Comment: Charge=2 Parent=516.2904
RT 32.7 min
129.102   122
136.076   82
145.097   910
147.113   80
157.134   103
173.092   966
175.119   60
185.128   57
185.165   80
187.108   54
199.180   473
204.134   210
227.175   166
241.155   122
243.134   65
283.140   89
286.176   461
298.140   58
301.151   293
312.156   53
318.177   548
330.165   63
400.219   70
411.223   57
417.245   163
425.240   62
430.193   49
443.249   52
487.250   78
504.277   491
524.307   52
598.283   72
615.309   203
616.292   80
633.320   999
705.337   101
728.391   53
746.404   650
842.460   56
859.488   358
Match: TALIESVNGK
Confidence: 99%
Not ruled out: none
Modifications: none
Formula: C44H78N12O16
Cleavages seen: 8 of 9
Organism: Homo sapiens
Observed mass: 1030.566 Da
Residues whose order the peaks leave open: T1-A2
Matched peaks:
- y1-H2O, 129.102
- a2, 145.097
- y1, 147.113
- internal-AL-CO, 157.134
- b2, 173.092
- internal-AL, 185.128
- y2-NH3, 187.108
- internal-LI-CO, 199.180
- y2, 204.134
- internal-LI, 227.175
- internal-IE, 243.134
- b3, 286.176
- y3-NH3, 301.151
- internal-IES-H2O, 312.156
- y3, 318.177
- internal-IES, 330.165
- y4-NH3, 400.219
- y4, 417.245
- internal-ESVN, 430.193
- internal-LIES, 443.249
- y5-NH3, 487.250
- y5, 504.277
- y6-H2O, 615.309
- y6-NH3, 616.292
- y6, 633.320
- y7-H2O, 728.391
- y7, 746.404
- y8-NH3, 842.460
- y8, 859.488

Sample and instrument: The specimen is from Homo sapiens. Sample conditions: clinical group: histologically normal; time: fetal; material: gut; extract: basic reversed-phase peptide fractionation; method: basic reversed-phase fractionation, LTQ Orbitrap Elite; fraction: 02. Method used for fragmentation: HCD.